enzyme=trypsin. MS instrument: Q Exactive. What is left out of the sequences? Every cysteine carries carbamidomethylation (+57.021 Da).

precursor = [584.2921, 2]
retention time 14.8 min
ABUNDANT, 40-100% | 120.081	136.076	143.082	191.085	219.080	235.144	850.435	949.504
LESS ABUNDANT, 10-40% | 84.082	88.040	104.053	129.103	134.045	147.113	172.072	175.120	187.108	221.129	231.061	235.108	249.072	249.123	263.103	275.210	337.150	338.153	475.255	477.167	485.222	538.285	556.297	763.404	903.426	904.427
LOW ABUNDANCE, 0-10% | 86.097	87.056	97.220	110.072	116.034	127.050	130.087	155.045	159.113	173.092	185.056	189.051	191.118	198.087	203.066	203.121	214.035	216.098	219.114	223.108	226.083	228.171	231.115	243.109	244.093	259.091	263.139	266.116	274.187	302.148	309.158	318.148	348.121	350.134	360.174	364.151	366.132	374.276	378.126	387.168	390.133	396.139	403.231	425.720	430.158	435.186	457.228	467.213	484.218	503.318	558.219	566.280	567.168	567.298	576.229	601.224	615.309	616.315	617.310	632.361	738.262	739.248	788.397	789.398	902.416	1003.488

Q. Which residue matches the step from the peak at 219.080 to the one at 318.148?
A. The residue matching the gap of 99.068 is valine (V), residue mass 99.068.

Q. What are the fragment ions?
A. 147.11 (y1+), 275.21 (y2+), 374.28 (y3+), 503.32 (y4+), 632.36 (y5+), 763.40 (y6+), 850.44 (y7+), 425.72 (y7++), 949.50 (y8+), 475.26 (y8++), 219.08 (b2+), 318.15 (b3+), 129.10 (y1-H2O+), 130.09 (y1-NH3+), 387.17 (b4-H2O+), 191.09 (a2+), 348.12 (int SME), 390.13 (int MEE), 477.17 (int SMEE), 84.08 (immonium K-NH3), 104.05 (immonium M)

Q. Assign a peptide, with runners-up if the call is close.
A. {"SMVSMEEVKK": "confident"}

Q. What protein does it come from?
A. Membrane protein insertase YidC (yidC, Q1CVG1), residues 421 to 430.